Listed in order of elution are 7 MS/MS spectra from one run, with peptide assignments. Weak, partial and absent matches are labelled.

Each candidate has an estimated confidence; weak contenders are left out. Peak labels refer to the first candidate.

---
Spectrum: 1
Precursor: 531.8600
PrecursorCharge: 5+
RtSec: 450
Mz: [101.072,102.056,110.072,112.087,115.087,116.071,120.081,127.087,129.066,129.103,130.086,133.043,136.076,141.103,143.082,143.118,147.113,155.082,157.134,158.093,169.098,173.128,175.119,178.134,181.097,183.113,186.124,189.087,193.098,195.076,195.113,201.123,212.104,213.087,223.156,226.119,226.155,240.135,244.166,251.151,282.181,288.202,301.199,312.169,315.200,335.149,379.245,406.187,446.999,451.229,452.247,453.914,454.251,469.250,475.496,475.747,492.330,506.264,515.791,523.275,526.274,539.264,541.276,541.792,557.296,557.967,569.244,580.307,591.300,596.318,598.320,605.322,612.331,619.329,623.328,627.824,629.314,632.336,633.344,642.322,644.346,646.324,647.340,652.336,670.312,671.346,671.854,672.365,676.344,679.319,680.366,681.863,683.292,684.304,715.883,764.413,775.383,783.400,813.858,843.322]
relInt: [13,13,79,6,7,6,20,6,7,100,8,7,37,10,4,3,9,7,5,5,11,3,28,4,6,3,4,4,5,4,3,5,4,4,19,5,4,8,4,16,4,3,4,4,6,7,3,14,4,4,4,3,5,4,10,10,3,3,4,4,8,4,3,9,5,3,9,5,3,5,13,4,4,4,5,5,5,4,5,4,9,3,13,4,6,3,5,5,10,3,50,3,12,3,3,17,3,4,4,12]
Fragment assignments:
y1 175.12
y2 335.15
y3 406.19
y4 569.24
y5 683.29
y6 843.32
b2 251.15
b3 379.25
b3+++ 127.09
b4 492.33
b5++ 315.20
b9++ 515.79
y1-NH3 158.09
a2 223.16
int(PFKC[Carbamidomethyl]H) 670.31
int(PFKC[Carbamidomethyl]HL) 783.40
immonium E 102.06
immonium H 110.07
immonium R-NH3 112.09
immonium F 120.08
immonium C(cam) 133.04
immonium Y 136.08
Leading candidate: HIKLHSGEKPFKC[Carbamidomethyl]HLC[Carbamidomethyl]NYAC[Carbamidomethyl]R (0.90)
Precursor error: -5.4 ppm; Matched intensity: 36%

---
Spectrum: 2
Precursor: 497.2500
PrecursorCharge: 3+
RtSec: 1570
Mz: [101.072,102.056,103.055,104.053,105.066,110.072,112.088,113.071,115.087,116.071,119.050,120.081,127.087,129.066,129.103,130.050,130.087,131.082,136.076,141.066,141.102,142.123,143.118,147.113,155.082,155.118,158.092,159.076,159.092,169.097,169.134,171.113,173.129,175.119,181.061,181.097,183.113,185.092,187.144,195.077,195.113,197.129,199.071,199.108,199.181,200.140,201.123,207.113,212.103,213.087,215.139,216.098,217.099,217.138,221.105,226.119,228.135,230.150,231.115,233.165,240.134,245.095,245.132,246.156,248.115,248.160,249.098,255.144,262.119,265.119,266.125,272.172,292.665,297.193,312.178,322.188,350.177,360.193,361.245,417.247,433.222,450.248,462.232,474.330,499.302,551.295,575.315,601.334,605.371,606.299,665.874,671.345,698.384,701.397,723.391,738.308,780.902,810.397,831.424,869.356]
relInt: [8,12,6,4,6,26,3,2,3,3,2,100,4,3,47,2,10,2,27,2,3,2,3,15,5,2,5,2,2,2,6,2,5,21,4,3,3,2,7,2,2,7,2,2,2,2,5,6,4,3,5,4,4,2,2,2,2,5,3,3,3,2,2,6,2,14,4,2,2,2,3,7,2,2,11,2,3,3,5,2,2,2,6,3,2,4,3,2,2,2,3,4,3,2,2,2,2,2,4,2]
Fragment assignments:
y1 147.11
y2 248.16
y3 361.25
y4 474.33
y5 605.37
b2 262.12
y1-H2O 129.10
y1-NH3 130.09
y2-H2O 230.15
y2-NH3++ 116.07
b2-NH3 245.10
immonium Q 101.07
immonium E 102.06
immonium M 104.05
immonium H 110.07
immonium F 120.08
Leading candidate: FNQHQTEMIITK (0.90)
Precursor error: -7.6 ppm; Matched intensity: 46%

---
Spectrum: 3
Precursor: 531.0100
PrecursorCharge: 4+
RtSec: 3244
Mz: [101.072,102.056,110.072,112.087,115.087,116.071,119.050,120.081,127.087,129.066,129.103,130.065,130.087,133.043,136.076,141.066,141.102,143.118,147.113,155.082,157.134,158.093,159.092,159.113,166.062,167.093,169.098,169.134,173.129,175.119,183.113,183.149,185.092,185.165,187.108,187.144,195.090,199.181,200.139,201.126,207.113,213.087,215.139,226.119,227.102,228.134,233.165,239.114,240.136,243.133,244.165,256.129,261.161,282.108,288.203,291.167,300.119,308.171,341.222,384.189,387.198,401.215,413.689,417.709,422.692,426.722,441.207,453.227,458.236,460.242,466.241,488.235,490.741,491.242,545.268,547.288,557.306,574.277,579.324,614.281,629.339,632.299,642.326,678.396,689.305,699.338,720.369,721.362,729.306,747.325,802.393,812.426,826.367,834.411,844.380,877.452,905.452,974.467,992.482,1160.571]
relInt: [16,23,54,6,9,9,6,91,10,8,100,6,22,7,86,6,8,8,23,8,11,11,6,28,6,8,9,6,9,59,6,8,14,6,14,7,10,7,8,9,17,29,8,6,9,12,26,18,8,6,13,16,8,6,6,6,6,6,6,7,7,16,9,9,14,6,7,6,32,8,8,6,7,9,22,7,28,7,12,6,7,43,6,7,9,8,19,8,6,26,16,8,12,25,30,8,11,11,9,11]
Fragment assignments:
y1 175.12
y3 401.22
y4 458.24
y5 545.27
y6 632.30
y7 747.33
y8 844.38
y8++ 422.69
b5 557.31
b6 720.37
b7 834.41
b7++ 417.71
b8 905.45
b8++ 453.23
b9 992.48
y1-NH3 158.09
y3-NH3 384.19
y4-NH3 441.21
y8-H2O 826.37
y8-H2O++ 413.69
b9-H2O 974.47
b9-NH3++ 488.24
b11-H2O 1160.57
a2 157.13
a8 877.45
int(PDS-H2O) 282.11
int(PDS) 300.12
immonium E 102.06
immonium R-NH3 112.09
immonium Y 136.08
Leading candidate: ALRTDYNASVSVPDSSGPER (0.99)
Precursor error: -1.2 ppm; Matched intensity: 39%

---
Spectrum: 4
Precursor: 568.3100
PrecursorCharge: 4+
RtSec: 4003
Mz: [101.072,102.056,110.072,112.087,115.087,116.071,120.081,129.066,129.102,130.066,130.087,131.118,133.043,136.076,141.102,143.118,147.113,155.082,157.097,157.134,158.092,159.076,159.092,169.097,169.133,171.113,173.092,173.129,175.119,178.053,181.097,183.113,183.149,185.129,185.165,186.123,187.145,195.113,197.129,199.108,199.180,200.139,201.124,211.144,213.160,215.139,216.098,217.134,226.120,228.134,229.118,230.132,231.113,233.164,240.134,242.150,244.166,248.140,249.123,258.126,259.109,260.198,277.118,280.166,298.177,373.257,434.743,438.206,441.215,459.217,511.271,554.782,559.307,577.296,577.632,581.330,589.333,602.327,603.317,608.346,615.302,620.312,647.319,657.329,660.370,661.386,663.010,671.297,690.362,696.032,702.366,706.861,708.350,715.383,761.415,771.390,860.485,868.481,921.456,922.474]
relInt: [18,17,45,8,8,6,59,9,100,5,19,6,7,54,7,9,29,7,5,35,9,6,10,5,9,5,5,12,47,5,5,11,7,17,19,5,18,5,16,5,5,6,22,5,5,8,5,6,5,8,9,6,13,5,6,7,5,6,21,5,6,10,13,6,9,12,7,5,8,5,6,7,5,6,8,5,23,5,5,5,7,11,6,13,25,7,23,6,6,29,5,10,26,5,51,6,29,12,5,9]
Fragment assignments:
y1 175.12
y5 602.33
y11++ 715.38
y14+++ 577.30
y15+++ 620.31
y16+++ 663.01
y17+++ 696.03
b2 185.13
y1-NH3 158.09
y15-NH3++ 921.46
b13-H2O++ 761.42
a2 157.13
immonium Q 101.07
immonium E 102.06
immonium R-NH3 112.09
immonium C(cam) 133.04
y14+++ M+1 577.63
Leading candidate: ALVKEQGDRIC[Carbamidomethyl]RLEEQLGR (0.90)
Precursor error: +6.5 ppm; Matched intensity: 24%

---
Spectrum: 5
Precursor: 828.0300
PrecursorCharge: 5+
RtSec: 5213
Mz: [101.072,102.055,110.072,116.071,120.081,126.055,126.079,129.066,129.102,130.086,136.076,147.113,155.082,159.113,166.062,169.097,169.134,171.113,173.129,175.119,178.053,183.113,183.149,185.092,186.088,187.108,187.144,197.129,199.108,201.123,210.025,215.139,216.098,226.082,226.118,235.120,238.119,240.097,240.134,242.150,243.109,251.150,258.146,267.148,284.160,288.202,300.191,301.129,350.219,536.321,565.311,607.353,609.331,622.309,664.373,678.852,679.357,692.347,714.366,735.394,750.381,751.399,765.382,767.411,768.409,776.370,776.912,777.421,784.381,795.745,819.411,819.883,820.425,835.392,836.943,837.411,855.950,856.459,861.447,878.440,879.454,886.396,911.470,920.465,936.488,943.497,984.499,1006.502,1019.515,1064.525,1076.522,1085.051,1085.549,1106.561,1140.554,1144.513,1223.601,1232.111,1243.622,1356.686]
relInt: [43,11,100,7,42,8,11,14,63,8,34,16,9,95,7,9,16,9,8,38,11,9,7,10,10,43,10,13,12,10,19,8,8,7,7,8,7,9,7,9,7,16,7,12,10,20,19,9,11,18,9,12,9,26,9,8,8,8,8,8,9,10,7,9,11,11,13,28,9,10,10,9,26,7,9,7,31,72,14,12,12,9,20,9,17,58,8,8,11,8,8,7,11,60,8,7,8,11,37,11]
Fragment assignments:
y1 175.12
y2 288.20
y7 856.46
y8 943.50
y9 1106.56
y10 1243.62
y10++ 622.31
y11 1356.69
y11++ 678.85
y13++ 776.91
y14++ 820.43
y15++ 855.95
y22++ 1232.11
b2 187.11
b3 300.19
b5 536.32
b6 607.35
b7 664.37
b8 751.40
b9 879.45
b10 936.49
b16++ 768.41
b17++ 836.94
b22++ 1085.05
y16-NH3++ 911.47
y22-NH3++ 1223.60
b2-H2O 169.10
b9-H2O 861.45
b19-NH3++ 920.47
b21-NH3++ 1019.52
b22-NH3++ 1076.52
b23-NH3++ 1140.55
a2 159.11
int(AG) 129.07
int(PV-CO) 169.13
int(PT-CO) 171.11
int(PS) 185.09
int(QG) 186.09
int(PV) 197.13
int(PT) 199.11
int(SQ) 216.10
int(HP) 235.12
int(QL) 242.15
int(NQ) 243.11
int(LH) 251.15
int(SPV) 284.16
int(HY) 301.13
int(LVH) 350.22
immonium Q 101.07
immonium H 110.07
immonium Y 136.08
y11++ M+1 679.36
y13++ M+1 777.42
b22++ M+1 1085.55
Leading candidate: SVLVHAGSQGQSSALLHPSPTNQQASPVIHYSPTNQQLR as its M+1 isotope (0.85)
Matched intensity: 69%

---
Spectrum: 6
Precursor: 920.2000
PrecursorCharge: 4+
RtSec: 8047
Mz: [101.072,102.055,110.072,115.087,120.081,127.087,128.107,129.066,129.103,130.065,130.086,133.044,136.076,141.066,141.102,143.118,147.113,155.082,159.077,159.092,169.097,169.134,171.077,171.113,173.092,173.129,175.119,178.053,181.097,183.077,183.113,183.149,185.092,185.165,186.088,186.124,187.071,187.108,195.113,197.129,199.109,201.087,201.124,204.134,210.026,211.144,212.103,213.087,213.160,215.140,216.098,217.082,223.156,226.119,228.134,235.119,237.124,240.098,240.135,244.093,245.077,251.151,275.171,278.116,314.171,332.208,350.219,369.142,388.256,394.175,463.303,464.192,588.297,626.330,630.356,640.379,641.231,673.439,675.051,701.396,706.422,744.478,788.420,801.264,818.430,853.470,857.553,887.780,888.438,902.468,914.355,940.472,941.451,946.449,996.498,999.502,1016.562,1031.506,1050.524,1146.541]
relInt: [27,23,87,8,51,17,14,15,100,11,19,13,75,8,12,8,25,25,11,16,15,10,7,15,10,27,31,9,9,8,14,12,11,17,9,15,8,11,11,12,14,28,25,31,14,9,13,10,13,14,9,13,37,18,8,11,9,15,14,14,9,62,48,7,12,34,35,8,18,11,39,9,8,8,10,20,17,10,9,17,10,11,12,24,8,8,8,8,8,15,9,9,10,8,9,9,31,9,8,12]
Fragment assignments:
y1 147.11
y2 204.13
y3 275.17
y4 388.26
y6 630.36
y7 701.40
y8 788.42
y9 902.47
y10 1031.51
y11 1146.54
b2 251.15
b3 350.22
b4 463.30
b6 673.44
b7 744.48
b8 857.55
y1-H2O 129.10
y1-NH3 130.09
y2-H2O 186.12
y2-NH3 187.11
b3-H2O 332.21
a2 223.16
int(GTG) 216.10
immonium Q 101.07
immonium E 102.06
immonium H 110.07
Leading candidate: HLVLPIALNKEGDEVGTGITDDN[Deamidated]EDENSANQIAGK (0.50) or HLVLPIALN[Deamidated]KEGDEVGTGITDDNEDENSANQIAGK (0.40)

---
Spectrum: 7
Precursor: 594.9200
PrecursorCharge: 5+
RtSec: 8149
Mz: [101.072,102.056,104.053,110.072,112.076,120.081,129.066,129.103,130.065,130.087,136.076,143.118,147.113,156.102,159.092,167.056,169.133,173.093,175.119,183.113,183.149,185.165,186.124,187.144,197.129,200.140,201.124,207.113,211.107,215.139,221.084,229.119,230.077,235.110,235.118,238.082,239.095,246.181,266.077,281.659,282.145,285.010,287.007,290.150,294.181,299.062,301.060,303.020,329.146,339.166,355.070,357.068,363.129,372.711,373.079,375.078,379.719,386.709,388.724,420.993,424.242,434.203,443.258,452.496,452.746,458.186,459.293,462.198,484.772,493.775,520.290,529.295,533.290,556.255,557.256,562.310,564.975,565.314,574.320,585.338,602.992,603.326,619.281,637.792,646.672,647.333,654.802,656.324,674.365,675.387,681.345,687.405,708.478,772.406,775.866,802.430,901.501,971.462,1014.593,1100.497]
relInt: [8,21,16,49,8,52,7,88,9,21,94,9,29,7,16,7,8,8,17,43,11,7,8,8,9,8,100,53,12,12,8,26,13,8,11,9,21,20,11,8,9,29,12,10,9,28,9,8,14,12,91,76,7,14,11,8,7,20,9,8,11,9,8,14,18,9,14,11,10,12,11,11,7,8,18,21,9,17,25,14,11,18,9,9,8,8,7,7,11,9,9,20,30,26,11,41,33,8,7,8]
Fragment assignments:
y1 147.11
y2 246.18
y4 459.29
y5 574.32
y6 687.41
y7 802.43
y8 901.50
y9 1014.59
b2 229.12
y1-H2O 129.10
y1-NH3 130.09
b2-H2O 211.11
b3-H2O 282.15
b4-H2O 339.17
b8-H2O 772.41
b8-H2O++ 386.71
b10-H2O++ 493.78
b11-H2O++ 529.30
a1 102.06
a2 201.12
int(DNV) 329.15
int(DLDN) 458.19
int(PHITA) 520.29
immonium M 104.05
immonium H 110.07
Leading candidate: EVAGAKPHITAAEGKLHN[Deamidated]MIVDLDNVVK (0.85)
Precursor error: -0.3 ppm; Matched intensity: 35%

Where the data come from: Organism of origin: Homo sapiens. Conditions of this sample: material: peripheral blood mononuclear cells; treatment: inflammatory stimulation; extract: nuclear proteins; method: Q Exactive LC-MS/MS. Peptides were generated by digestion with trypsin. The fragments were produced by HCD.